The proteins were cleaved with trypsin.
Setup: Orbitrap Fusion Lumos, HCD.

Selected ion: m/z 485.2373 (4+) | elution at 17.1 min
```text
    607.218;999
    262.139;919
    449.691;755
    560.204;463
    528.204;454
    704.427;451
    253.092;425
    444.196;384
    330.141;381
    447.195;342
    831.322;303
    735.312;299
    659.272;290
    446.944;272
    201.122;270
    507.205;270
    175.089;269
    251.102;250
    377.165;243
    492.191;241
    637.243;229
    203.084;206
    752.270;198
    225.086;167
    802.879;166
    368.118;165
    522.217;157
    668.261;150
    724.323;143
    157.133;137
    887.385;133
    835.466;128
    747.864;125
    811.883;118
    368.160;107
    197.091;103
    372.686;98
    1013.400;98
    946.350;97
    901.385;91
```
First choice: MALEGKDDNEMGTTAVKK - 60%
Fragment assignments:
704.43 y_7
175.09 a_2
203.08 b_2
802.88 y_15-H2O 2+
835.47 y_8
811.88 y_15 2+